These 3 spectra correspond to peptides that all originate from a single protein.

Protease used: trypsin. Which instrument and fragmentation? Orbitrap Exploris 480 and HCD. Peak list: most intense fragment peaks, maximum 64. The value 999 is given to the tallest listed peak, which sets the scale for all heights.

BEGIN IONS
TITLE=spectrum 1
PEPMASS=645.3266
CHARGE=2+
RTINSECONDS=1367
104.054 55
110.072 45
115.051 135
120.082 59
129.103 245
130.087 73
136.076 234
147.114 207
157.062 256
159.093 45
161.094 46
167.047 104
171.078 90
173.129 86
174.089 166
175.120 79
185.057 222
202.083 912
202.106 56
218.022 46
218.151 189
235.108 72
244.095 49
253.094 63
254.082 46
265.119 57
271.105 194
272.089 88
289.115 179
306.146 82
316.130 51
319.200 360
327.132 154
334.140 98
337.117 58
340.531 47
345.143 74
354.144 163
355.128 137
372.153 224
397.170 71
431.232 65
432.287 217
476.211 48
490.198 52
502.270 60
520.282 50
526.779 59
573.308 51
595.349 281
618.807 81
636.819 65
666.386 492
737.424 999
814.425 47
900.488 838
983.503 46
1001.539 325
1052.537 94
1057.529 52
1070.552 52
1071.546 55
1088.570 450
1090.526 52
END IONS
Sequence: SNSTYAAYLTAK
ID confidence: 0.99
Fragment assignments: y(7) = 737.424, b(2) = 202.083, y(8) = 900.488, y(6) = 666.386, y(10) = 1088.570, y(3) = 319.200, y(9) = 1001.539, y(5) = 595.349, y(1)-H2O = 129.103, imm Y = 136.076, b(4)-H2O = 372.153, b(2)-NH3 = 185.057, y(4) = 432.287, y(1) = 147.114, b(3)-H2O = 271.105, y(2) = 218.151, b(3) = 289.115, a(2) = 174.089, b(3)-NH3 = 272.089, internal YAA = 306.146, y(1)-NH3 = 130.087, internal YA = 235.108, prec-NH3^2 = 636.819, internal TY = 265.119, y(10)-NH3 = 1071.546, y(10)-H2O = 1070.552

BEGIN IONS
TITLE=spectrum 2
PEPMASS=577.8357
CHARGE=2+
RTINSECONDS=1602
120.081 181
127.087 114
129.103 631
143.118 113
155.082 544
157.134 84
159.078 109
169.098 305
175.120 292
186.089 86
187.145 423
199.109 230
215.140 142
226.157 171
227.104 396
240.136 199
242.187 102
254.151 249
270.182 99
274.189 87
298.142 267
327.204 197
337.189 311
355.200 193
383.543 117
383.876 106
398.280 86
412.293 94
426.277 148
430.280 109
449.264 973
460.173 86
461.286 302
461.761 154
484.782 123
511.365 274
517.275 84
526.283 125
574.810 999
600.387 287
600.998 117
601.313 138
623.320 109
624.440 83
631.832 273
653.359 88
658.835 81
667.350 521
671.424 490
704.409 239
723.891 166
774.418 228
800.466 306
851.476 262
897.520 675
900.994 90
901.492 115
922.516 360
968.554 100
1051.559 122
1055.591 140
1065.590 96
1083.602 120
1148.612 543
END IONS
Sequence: VSAPEAGLAALR
ID confidence: 0.99
Fragment assignments: y(9)^2 = 449.264, y(9) = 897.520, y(7) = 671.424, b(4)-H2O = 337.189, y(8) = 800.466, b(2)-H2O = 169.098, y(1) = 175.120, y(6) = 600.387, internal APE = 298.142, b(3)-H2O = 240.136, a(4) = 327.204, b(4) = 355.200, y(11) = 1055.591, y(10)^2 = 484.782, y(4) = 430.280, y(10) = 968.554

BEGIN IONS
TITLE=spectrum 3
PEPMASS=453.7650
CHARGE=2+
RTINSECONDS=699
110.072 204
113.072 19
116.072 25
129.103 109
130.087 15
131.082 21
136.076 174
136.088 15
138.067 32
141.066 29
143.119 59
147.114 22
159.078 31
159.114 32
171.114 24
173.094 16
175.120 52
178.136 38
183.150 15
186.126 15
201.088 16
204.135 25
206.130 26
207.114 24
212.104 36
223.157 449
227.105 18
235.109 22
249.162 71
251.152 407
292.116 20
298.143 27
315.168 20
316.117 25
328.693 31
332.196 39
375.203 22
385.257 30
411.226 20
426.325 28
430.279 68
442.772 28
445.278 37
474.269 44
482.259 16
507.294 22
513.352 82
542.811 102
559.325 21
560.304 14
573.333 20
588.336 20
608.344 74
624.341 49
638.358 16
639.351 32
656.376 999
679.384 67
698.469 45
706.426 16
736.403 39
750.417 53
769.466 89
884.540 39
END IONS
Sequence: HLPEALAR
ID confidence: 0.99
Fragment assignments: y(6) = 656.376, a(2) = 223.157, b(2) = 251.152, imm H = 110.072, y(7) = 769.466, y(4) = 430.279, y(1) = 175.120, y(6)-NH3 = 639.351, y(6)^2 = 328.693, internal PEA = 298.143, y(5) = 559.325, internal LPEA = 411.226, internal PE = 227.105, internal EA-CO = 173.094, internal EA = 201.088
Another precursor seems to contribute: GTAAYLQGK, 2+, precursor 454.75. Ions: y(1) = 147.114, b(2) = 159.078, y(2) = 204.135, y(3) = 332.196, y(4) = 445.278, y(5) = 608.344, y(6) = 679.384, y(7) = 750.417

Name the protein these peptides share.
Replication-associated recombination protein A (C3Y92_08330, A0A4P6HJG1, Solidesulfovibrio carbinolicus).

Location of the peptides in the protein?
VSAPEAGLAALR (73-84), HLPEALAR (210-217), SNSTYAAYLTAK (316-327).

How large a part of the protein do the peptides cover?
The covered part amounts to 32 of 408 residues (8%).